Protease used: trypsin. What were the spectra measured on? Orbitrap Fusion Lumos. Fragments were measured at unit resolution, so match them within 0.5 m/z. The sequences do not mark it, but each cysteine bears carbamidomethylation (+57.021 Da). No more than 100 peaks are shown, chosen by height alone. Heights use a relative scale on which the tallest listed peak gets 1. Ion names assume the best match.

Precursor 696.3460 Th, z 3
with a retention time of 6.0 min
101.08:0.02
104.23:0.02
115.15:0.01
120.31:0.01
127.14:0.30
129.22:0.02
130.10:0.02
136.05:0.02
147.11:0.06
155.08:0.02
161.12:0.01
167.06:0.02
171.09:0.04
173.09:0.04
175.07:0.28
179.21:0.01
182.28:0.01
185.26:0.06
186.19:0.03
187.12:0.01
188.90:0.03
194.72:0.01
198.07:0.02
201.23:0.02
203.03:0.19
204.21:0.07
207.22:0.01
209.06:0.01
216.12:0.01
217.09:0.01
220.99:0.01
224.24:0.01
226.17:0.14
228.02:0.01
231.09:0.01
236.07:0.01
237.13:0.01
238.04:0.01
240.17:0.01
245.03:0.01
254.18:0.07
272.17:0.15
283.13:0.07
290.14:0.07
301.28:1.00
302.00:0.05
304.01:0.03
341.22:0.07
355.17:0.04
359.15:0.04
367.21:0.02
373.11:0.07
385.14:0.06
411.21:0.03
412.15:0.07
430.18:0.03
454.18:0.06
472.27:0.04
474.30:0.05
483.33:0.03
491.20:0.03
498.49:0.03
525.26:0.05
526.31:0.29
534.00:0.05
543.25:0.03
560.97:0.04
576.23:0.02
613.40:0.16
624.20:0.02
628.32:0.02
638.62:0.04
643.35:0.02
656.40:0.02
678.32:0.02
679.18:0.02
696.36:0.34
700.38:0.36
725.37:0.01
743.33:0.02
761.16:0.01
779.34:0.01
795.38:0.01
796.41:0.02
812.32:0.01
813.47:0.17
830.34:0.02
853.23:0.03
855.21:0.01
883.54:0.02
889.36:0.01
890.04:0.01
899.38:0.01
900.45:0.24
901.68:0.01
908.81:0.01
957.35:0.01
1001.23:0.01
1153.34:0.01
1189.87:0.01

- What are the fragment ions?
  301.28 (b3+); 175.07 (y1+); 900.45 (b16++); 341.22 (y3-H2O+); 283.13 (b3-H2O+); 474.30 (y4+); 359.15 (y3+); 543.25 (b5-H2O+); 656.40 (b6-H2O+); 136.05 (imm(Y))

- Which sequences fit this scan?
  ANDIFISQYTM[+15.9949]GQKDALR
Conf.: very strong, 99%

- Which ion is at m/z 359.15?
  m/z 359.15 is due to y3+, that is, the last 3 residues (ALR), charge 1+.

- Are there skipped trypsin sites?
  1 left uncut: after K14.

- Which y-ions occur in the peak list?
  y1, y3 and y4.